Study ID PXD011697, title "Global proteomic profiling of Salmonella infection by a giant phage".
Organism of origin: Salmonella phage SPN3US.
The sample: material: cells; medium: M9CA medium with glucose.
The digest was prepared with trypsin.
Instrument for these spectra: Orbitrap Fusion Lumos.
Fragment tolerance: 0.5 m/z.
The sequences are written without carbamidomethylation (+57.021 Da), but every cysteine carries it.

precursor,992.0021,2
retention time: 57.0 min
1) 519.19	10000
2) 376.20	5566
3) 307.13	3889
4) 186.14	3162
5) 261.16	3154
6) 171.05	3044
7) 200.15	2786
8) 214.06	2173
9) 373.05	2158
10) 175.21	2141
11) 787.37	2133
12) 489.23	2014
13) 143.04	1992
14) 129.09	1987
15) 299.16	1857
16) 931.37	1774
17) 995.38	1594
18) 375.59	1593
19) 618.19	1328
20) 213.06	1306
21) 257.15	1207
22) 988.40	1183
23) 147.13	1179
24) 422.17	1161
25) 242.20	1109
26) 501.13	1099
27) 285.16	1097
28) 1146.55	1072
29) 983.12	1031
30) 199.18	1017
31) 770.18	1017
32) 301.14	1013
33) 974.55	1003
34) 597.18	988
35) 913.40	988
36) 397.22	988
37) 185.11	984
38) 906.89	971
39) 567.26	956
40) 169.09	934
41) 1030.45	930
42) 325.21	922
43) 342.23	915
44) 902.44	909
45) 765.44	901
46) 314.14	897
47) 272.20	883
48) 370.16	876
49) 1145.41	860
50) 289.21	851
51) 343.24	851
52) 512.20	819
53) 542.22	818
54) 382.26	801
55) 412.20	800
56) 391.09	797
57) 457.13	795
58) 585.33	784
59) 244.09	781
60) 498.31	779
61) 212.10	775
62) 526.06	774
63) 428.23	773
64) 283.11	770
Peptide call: AVNPNIRDDELAAIDSNR
Probability: 90%
Chemical formula: C81H135N27O31; Calculated monoisotopic mass: 1981.9817 Da
Peak identities:
| m/z | ion |
|---|---|
| 175.21 | y1 |
| 289.21 | y2 |
| 376.20 | y3 |
| 988.40 | y9 |
| 906.89 | y16²⁺ |
| 171.05 | b2 |
| 285.16 | b3 |
| 382.26 | b4 |
| 765.44 | b7 |
| 995.38 | b9 |
| 498.31 | b9²⁺ |
| 143.04 | a2 |
| 257.15 | a3 |
| 983.12 | parent-H2O²⁺ |